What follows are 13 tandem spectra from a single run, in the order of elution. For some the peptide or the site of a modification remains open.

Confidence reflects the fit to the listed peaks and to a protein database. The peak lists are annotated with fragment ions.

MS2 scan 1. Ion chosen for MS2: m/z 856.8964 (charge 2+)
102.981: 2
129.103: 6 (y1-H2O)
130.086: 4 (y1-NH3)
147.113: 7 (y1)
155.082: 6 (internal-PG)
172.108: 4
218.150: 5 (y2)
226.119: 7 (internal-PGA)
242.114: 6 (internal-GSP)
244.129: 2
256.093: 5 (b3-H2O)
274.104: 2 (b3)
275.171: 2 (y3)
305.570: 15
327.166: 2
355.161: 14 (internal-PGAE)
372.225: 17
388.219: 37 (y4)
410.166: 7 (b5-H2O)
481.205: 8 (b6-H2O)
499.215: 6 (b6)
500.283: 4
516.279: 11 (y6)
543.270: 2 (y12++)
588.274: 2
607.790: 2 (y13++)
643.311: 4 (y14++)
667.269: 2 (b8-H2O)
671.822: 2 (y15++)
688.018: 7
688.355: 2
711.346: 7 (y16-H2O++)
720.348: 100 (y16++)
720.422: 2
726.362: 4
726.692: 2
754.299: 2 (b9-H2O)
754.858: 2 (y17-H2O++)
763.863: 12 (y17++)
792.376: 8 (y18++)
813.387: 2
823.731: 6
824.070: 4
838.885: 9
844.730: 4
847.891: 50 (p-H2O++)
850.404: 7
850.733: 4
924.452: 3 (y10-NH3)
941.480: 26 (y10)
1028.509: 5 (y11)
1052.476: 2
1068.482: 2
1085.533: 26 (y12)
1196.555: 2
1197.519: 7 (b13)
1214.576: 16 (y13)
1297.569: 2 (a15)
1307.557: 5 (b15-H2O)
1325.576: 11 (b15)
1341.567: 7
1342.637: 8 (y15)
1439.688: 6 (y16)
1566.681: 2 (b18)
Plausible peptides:
- EGSPGAEGSPGRDGAP[Oxidation]GAK (75%)
- another sequence or form (25%)

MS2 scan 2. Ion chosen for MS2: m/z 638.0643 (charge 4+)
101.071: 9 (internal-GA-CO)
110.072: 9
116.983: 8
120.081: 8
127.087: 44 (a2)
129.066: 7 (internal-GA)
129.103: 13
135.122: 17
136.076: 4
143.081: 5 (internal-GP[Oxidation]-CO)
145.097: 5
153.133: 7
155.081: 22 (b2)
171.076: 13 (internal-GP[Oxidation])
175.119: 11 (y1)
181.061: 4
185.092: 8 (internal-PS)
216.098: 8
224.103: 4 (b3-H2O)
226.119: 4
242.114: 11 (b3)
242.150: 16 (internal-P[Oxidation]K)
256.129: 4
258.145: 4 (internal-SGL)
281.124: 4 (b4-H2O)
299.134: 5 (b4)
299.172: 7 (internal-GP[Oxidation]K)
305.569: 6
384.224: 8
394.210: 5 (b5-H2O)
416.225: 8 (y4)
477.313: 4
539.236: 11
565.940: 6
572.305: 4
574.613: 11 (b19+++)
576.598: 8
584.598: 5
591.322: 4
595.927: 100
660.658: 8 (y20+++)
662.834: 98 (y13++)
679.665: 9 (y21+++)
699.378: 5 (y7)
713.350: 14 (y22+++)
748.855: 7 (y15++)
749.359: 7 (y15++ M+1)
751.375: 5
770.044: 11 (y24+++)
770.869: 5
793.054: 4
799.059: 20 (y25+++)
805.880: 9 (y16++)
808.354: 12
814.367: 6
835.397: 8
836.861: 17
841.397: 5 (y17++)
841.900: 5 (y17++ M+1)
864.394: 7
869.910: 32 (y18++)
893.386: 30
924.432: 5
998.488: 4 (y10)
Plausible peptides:
- GPSGLTGP[Oxidation]KGANGDP[Oxidation]GRP[Oxidation]GEP[Oxidation]GLP[Oxidation]GAR (70%)
- another sequence or form (30%)

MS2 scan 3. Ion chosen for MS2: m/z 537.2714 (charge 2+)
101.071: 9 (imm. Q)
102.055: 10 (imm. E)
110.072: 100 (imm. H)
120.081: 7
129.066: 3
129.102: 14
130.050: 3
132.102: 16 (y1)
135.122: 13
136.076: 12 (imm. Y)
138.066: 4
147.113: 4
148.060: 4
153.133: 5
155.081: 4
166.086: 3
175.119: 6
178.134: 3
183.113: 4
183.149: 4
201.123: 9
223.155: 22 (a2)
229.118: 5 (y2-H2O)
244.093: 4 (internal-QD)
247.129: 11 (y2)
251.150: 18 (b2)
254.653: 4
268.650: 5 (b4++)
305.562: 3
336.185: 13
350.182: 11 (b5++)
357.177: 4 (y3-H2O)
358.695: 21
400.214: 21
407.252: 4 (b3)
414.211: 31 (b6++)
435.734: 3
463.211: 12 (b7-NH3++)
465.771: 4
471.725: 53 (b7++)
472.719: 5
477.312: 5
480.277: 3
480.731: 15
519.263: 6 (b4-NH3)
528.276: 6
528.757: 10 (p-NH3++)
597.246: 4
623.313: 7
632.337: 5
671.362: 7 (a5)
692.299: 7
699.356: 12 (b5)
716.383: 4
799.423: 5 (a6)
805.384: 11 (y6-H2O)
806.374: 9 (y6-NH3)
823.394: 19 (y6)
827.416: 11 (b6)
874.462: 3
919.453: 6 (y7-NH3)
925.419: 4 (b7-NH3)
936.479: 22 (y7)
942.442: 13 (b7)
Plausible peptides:
- HLREYQDL (99%)
Monoisotopic mass: 1072.5302 Da
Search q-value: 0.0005
Order not fixed by the main ion series: none

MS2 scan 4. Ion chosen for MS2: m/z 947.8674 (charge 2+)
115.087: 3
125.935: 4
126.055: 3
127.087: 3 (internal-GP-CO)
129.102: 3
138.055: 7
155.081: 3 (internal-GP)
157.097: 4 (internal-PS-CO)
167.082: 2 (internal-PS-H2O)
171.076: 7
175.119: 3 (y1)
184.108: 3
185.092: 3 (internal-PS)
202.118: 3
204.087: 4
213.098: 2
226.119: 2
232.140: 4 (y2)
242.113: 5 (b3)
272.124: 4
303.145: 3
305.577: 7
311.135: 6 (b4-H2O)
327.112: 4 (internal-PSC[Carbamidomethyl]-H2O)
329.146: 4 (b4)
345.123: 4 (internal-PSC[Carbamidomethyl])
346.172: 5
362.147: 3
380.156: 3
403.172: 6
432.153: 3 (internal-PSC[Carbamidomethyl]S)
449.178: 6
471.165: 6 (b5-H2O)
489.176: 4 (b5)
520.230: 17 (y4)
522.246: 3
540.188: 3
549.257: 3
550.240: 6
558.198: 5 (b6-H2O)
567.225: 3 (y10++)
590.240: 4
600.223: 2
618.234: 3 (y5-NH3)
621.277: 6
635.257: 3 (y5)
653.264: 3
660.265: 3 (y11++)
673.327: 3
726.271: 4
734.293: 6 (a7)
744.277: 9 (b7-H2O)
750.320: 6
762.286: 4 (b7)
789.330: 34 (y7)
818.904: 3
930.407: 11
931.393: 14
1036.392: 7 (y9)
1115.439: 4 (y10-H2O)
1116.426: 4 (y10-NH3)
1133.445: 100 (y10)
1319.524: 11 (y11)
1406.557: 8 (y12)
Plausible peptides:
- SGPSC[Carbamidomethyl]SWPSC[Carbamidomethyl]PGDC[Carbamidomethyl]QGR (99%)
Monoisotopic mass: 1893.7193 Da
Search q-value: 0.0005
Order not fixed by the main ion series: S1-P3, S9-C10, P11-G12, C14-Q15

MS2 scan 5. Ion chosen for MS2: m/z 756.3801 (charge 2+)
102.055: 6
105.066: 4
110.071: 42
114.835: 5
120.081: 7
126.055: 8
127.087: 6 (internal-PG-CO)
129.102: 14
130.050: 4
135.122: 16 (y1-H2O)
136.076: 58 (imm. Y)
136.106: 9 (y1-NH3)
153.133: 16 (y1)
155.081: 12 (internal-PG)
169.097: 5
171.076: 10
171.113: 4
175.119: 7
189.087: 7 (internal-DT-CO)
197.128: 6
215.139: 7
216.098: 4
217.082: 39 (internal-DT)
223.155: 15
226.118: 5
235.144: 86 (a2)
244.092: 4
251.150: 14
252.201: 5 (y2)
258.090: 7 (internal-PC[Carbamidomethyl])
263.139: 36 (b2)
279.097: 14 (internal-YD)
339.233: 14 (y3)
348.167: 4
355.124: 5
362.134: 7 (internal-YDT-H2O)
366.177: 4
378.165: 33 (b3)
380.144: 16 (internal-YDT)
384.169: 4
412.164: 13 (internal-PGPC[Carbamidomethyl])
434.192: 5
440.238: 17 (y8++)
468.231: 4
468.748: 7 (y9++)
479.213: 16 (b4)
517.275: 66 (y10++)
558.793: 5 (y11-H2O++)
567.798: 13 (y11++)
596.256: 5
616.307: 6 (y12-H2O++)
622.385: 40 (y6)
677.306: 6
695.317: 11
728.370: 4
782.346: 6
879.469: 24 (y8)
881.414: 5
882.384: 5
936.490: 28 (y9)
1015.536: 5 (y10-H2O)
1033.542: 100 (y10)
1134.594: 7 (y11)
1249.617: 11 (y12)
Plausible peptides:
- VYDTPGPC[Carbamidomethyl]PSVSVK[Label:13C(6)] (99%)
Monoisotopic mass: 1510.7433 Da
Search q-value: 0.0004
Organism: Mus musculus
Order not fixed by the main ion series: V1-Y2, P7-C8, P9-V11

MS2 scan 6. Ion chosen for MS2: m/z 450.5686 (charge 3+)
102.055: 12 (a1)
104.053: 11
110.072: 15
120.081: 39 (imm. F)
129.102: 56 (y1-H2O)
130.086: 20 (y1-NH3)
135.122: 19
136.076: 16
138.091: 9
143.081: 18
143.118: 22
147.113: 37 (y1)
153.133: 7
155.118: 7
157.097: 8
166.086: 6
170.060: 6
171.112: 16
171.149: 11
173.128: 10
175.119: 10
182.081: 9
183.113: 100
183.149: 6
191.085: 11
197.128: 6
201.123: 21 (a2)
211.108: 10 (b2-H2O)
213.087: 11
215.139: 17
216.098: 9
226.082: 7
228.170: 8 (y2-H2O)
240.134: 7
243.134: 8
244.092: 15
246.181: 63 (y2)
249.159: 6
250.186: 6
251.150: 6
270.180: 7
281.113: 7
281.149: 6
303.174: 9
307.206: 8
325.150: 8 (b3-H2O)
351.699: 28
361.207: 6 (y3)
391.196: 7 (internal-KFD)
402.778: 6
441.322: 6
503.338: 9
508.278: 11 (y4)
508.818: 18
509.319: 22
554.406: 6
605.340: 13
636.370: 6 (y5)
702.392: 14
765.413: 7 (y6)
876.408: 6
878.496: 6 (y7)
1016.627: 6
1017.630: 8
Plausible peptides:
- EVNELEKFDVK (99%)
Monoisotopic mass: 1348.6874 Da
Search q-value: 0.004
Organism: Mus musculus
Order not fixed by the main ion series: E1-E4

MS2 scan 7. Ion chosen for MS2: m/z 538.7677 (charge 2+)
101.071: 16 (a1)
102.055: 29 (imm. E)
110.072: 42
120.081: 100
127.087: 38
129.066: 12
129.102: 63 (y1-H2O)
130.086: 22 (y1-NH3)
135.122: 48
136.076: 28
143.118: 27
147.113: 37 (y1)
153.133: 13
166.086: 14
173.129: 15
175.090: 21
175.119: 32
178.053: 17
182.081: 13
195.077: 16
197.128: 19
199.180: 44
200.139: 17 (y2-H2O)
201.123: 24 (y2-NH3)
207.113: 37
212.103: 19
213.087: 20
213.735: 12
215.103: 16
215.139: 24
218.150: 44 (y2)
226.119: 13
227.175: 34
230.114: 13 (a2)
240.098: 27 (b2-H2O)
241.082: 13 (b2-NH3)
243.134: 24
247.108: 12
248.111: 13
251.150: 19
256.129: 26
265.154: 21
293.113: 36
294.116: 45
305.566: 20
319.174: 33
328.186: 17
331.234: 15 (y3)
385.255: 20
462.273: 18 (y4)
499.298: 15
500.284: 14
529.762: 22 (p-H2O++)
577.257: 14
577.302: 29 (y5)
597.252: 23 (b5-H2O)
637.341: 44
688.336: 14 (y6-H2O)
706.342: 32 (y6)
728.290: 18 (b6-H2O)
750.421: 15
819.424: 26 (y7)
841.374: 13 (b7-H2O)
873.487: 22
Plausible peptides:
- QELEDMLAK (99%)
Monoisotopic mass: 1075.5220 Da
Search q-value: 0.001
Organism: Mus musculus
Order not fixed by the main ion series: Q1-E2

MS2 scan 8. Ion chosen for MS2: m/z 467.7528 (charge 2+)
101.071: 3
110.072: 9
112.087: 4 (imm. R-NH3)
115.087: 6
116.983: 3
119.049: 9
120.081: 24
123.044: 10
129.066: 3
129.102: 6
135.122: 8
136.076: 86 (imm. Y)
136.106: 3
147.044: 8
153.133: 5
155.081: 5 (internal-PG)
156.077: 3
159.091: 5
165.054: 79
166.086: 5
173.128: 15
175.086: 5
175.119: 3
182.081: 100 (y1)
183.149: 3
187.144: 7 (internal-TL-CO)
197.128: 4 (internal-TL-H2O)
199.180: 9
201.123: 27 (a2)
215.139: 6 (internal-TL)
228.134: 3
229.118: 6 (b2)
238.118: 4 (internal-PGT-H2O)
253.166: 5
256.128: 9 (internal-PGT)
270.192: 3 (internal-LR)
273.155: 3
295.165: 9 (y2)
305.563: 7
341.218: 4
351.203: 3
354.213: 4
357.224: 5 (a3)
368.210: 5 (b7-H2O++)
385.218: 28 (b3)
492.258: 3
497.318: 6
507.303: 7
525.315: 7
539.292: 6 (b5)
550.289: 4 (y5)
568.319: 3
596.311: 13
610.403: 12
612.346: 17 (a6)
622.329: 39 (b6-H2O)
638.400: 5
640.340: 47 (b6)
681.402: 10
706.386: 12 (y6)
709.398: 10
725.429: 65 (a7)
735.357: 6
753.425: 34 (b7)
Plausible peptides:
- DLRPGTLY (95%)
Monoisotopic mass: 933.4920 Da
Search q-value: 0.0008
Order not fixed by the main ion series: D1-L2, P4-G5

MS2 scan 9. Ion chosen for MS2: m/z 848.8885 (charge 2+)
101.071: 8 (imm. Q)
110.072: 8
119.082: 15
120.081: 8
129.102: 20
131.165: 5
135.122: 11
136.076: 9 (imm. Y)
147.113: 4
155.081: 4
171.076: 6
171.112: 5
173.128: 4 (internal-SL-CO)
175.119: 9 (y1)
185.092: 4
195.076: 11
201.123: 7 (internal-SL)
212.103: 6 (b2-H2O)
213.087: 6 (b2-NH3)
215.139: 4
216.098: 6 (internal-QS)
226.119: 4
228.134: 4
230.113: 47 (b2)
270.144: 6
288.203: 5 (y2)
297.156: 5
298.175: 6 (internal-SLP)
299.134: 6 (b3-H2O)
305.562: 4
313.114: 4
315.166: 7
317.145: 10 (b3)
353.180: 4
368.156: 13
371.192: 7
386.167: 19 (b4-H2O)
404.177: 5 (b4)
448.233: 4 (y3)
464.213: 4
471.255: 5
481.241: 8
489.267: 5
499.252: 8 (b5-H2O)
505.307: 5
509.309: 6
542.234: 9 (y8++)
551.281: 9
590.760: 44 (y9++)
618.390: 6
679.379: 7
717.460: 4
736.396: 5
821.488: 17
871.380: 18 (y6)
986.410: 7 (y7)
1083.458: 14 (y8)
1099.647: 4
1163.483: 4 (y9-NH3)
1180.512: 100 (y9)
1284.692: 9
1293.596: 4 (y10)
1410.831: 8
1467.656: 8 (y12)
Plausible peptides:
- TQSSLPPDMYEC[Carbamidomethyl]LR (99%)
Monoisotopic mass: 1695.7596 Da
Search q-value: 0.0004
Organism: Mus musculus
Order not fixed by the main ion series: T1-Q2, M9-E11

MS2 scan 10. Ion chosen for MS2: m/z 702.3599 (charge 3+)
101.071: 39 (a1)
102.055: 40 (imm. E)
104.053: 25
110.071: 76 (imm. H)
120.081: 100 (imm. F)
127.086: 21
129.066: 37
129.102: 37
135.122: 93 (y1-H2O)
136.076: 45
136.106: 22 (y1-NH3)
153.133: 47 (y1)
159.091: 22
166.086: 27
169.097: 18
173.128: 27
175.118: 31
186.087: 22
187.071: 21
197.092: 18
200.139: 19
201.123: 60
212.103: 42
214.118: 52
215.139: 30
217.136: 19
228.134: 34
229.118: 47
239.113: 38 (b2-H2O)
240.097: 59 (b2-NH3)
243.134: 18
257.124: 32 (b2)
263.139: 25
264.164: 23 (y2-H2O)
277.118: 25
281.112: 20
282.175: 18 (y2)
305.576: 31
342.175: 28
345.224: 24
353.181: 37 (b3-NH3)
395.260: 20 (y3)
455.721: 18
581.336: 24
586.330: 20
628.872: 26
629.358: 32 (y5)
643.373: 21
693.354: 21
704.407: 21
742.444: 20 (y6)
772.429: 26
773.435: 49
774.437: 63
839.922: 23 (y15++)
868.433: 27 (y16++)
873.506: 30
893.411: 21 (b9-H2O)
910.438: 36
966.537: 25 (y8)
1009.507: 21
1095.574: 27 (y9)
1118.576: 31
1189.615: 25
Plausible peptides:
- QQLGPNSGEVESHLSFLEK[Label:13C(6)] (99%)
Monoisotopic mass: 2104.0532 Da
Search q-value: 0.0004
Organism: Mus musculus
Order not fixed by the main ion series: P5-V10, S12-H13, S15-F16

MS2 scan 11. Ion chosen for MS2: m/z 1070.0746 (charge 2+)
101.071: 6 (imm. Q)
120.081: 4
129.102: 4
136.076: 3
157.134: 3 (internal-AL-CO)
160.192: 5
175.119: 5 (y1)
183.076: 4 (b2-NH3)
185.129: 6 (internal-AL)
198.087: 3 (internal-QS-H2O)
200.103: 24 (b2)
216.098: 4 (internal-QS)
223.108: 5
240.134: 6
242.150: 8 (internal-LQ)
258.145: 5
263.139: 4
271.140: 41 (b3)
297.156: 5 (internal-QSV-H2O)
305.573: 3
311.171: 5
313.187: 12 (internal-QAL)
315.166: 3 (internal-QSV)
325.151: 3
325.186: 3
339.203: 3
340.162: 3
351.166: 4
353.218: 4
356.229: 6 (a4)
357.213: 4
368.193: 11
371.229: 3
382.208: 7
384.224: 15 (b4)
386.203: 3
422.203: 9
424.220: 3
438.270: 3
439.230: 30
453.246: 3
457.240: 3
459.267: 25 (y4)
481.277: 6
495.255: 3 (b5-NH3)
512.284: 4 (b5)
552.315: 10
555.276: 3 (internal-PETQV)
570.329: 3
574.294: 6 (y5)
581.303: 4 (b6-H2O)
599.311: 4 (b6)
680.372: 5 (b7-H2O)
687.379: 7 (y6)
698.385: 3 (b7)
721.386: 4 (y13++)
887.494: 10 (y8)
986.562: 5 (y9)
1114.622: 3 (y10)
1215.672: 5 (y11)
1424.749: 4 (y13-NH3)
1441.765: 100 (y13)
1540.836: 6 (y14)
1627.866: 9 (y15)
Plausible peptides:
- AQALQSVPETQVSILDNGLR (99%)
Monoisotopic mass: 2138.1331 Da
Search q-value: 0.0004
Organism: Mus musculus
Order not fixed by the main ion series: A1-Q2, P8-E9, S13-I14, N17-L19

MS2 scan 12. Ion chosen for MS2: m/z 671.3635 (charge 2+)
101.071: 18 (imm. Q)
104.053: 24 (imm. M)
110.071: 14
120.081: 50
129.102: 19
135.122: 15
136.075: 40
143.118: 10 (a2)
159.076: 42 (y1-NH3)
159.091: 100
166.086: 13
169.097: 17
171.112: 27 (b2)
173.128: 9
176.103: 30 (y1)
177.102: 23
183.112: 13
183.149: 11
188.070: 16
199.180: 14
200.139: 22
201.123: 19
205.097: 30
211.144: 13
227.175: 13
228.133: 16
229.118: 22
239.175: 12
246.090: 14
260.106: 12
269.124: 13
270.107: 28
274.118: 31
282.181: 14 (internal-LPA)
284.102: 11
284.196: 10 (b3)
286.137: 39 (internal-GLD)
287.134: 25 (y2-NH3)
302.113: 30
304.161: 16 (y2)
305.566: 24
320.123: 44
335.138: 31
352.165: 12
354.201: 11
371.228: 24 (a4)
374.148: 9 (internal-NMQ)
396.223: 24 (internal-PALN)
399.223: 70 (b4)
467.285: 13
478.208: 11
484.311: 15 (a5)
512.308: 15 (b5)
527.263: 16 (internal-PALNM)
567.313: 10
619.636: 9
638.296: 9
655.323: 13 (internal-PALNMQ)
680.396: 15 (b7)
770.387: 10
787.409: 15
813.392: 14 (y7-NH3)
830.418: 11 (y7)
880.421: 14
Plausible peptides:
- IGLDLPALNMQR[Deamidated] (90%)
Monoisotopic mass: 1340.7122 Da
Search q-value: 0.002
Organism: Mus musculus
Order not fixed by the main ion series: I1-G2, P6-A7, L8-M10

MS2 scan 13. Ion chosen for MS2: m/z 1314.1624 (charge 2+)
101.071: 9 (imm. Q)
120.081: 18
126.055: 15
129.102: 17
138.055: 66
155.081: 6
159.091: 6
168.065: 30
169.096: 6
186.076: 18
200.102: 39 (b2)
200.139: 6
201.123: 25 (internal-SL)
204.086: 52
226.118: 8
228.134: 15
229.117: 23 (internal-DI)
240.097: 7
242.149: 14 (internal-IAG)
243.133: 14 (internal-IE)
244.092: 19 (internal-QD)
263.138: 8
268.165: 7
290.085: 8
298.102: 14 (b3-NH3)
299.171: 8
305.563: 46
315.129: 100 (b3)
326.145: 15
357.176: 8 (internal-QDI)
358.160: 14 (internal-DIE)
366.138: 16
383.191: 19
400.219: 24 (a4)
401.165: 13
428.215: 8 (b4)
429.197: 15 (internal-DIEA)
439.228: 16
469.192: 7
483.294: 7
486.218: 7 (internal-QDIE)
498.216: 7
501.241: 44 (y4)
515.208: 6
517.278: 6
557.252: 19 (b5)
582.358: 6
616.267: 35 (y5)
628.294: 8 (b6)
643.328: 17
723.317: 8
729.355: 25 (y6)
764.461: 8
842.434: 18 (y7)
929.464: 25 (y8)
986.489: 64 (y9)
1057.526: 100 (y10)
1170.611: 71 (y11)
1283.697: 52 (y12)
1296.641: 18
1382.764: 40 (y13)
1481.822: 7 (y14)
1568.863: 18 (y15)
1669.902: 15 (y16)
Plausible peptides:
- AQDIEAGDGTTSVVIIAGSLLDSC[Carbamidomethyl]TK[Label:13C(6)] (99%)
Monoisotopic mass: 2626.3103 Da
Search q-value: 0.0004
Organism: Mus musculus
Order not fixed by the main ion series: A1-Q2, G7-T10, S23-K26

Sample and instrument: The sample derives from Mus musculus. Bone/cartilage: DTT/IAA, 4 M GuHCl, trypsin; plasma and cryomilled skin: urea/SDS extraction, methanol/chloroform precipitation, trypsin; C18 SPE. Nano-LC (50 cm EASY-Spray, 60 min gradient) on Orbitrap Fusion Lumos or Q Exactive HF. Conditions of this sample: treatment: pulsed SILAC heavy lysine diet. Peptides were generated by digestion with trypsin. Precursor fragmentation: HCD.